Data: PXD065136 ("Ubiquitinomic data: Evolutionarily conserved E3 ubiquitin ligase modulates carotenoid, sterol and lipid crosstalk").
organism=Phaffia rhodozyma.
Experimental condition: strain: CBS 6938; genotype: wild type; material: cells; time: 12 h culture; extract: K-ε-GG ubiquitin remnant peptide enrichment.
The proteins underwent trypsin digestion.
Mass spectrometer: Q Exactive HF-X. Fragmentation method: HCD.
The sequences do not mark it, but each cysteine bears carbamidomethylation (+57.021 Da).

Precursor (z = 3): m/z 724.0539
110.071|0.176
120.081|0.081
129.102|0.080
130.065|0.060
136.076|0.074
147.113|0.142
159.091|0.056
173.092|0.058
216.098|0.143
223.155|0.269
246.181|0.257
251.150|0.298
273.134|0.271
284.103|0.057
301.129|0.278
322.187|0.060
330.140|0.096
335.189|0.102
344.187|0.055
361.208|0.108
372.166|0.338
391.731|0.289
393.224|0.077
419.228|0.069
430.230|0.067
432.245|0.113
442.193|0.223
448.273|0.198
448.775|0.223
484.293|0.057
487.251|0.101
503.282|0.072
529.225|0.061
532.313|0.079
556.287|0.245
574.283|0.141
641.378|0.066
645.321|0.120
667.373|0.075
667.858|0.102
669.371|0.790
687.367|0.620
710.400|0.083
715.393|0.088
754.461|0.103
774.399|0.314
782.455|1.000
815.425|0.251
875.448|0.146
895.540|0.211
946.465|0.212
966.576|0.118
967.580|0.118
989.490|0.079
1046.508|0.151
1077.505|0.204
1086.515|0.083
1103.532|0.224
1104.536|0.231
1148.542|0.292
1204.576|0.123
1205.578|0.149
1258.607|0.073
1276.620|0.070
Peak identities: y1 (147.113) | y2 (246.181) | y3 (361.208) | y4 (432.245) | y5 (503.282) | y7 (687.367) | y7++ (344.187) | y8 (774.399) | y9 (875.448) | y10 (989.490) | y11 (1046.508) | y12 (1103.532) | y13 (1204.576) | b2 (251.150) | b3 (322.187) | b4 (393.224) | b5 (556.287) | b6 (669.371) | b6++ (335.189) | b7 (782.455) | b7++ (391.731) | b8 (895.540) | b8++ (448.273) | b9 (966.576) | y1-H2O (129.102) | y12-NH3 (1086.515) | a2 (223.155) | a6 (641.378) | a7 (754.461) | AT internal (173.092) | NT internal (216.098) | TGGN internal (330.140) | IAAY internal (419.228) | PSAAD internal (442.193) | H immonium (110.071) | Y immonium (136.076) | b8++ M+1 (448.775) | b9 M+1 (967.580) | y12 M+1 (1104.536) | y13 M+1 (1205.578)
Assignment: HIAAYLLLATGGNTSPSAADVK
Chance of being right: 99%
Modifications: none; Calculated monoisotopic mass: 2169.1430 Da; Error: -1.4 ppm; Cleavages seen: 19 of 21; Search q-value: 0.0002; Protein: 60s acidic ribosomal protein p2 (A0A0F7SIB2); Species: Phaffia rhodozyma
Probably mixed in: NWAMMGLASGPEGK [z=2] - b2 (301.129) | b3 (372.166) | y4 (430.230) | y5 (487.251) | y6 (574.283) | y7 (645.321) | y9 (815.425) | y10 (946.465) | y11 (1077.505) | y12 (1148.542)